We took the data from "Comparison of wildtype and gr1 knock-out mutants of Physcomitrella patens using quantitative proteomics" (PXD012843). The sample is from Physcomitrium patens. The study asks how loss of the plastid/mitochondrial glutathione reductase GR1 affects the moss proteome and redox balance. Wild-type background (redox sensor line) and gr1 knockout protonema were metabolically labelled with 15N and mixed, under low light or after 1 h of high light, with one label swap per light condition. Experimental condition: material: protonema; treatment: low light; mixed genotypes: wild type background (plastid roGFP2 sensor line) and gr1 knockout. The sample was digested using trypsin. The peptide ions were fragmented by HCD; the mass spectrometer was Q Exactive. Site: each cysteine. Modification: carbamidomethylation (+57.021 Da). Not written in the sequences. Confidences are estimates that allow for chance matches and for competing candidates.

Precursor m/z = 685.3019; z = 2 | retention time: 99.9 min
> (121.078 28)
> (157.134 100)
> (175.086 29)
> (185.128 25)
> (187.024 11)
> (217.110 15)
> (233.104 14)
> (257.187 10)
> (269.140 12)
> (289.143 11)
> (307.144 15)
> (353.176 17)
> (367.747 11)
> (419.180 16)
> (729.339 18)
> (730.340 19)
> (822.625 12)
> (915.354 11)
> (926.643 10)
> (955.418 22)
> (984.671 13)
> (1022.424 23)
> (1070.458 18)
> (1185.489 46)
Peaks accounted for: y2 +CK (307.14); y8 (955.42); y9 +D (1070.46); y10 +D (1185.49); b2 +AI (185.13); a2 (157.13)
First choice: AIDDGADYIECK
Confidence: probable
Elemental formula: C57H88N14O23S
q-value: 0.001
From protein: glycerophosphodiester phosphodiesterase (LOC112276983, A0A2K1L345)
Protein's organism: Physcomitrium patens
Order not fixed by the main ion series: A1-I2, G5-E10, C11-K12